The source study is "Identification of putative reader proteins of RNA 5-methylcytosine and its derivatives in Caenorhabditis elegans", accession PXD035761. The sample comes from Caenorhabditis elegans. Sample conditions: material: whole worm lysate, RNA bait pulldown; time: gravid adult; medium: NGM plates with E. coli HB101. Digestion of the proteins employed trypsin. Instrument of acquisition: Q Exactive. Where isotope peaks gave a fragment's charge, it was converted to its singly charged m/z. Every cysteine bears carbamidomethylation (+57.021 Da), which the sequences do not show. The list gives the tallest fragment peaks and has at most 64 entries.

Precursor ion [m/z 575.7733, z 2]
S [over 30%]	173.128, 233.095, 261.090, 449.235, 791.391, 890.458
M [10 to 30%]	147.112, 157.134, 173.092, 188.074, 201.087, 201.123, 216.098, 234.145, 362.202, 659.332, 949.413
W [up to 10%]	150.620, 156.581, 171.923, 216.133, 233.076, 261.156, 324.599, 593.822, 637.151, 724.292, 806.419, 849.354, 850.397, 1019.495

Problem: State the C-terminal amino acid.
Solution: The residue is lysine (K).

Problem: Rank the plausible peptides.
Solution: MEVDQVSGASK (secure)

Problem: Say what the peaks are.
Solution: 147.112 [y1 +K], 234.145 [y2 +S], 362.202 [y4 +GA], 449.235 [y5 +S], 791.391 [y8 +DQV], 890.458 [y9 +V], 1019.495 [y10 +E], 261.090 [b2 +ME], 216.133 [y2-H2O], 659.332 [y7-NH3], 233.095 [a2], 216.098 [SGA internal]

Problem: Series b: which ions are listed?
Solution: b2.

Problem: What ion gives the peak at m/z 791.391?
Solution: m/z 791.391 is labelled y8, which refers to the last 8 residues (DQVSGASK), charge 1+.